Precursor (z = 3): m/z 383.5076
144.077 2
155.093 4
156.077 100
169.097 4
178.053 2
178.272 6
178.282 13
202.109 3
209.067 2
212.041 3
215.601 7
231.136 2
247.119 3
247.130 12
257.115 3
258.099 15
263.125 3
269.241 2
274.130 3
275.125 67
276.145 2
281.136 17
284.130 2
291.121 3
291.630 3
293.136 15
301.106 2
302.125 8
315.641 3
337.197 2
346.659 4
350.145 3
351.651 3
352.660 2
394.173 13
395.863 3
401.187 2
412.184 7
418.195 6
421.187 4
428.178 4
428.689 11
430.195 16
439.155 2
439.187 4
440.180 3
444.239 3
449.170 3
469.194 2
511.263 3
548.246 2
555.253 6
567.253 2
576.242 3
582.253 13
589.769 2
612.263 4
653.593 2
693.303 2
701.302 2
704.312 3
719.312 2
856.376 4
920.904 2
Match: KDSNHHHHH [0.98]
Modifications: none
Formula: C47H65N21O14
Calculated mass: 1147.5020 Da
Precursor mass error: -0.9 ppm
Explained intensity: 53%
Bond coverage: 5 of 8
Neutral mass: 1147.501 Da
Specificity: one end was not made by the enzyme
Order taken from the database: K1-N4
Fragment annotation:
144.077 2 ?
155.093 4 ?
156.077 100 y_1
169.097 4 ?
178.053 2 ?
178.272 6 ?
178.282 13 ?
202.109 3 ?
209.067 2 ?
212.041 3 ?
215.601 7 y_3 2+
231.136 2 ?
247.119 3 ?
247.130 12 ?
257.115 3 ?
258.099 15 ?
263.125 3 ?
269.241 2 ?
274.130 3 ?
275.125 67 y_2-H2O
276.145 2 ?
281.136 17 ?
284.130 2 y_4 2+
291.121 3 ?
291.630 3 ?
293.136 15 y_2
301.106 2 ?
302.125 8 ?
315.641 3 ?
337.197 2 ?
346.659 4 ?
350.145 3 ?
351.651 3 b_6-NH3 2+
352.660 2 y_5 2+
394.173 13 ?
395.863 3 ?
401.187 2 ?
412.184 7 y_3-H2O
418.195 6 ?
421.187 4 ?
428.178 4 b_4-NH3
428.689 11 b_7 2+
430.195 16 y_3
439.155 2 ?
439.187 4 ?
440.180 3 ?
444.239 3 ?
449.170 3 ?
469.194 2 ?
511.263 3 ?
548.246 2 ?
555.253 6 ?
567.253 2 y_4
576.242 3 ?
582.253 13 ?
589.769 2 ?
612.263 4 ?
653.593 2 ?
693.303 2 ?
701.302 2 ?
704.312 3 y_5
719.312 2 ?
856.376 4 b_7
920.904 2 ?

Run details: Organisms in this study: Homo sapiens and Mus musculus. Sample details: genotype: JMJD5 catalytically dead mutant. Digestion of the proteins employed trypsin. Which instrument and fragmentation? Orbitrap Fusion Lumos and HCD.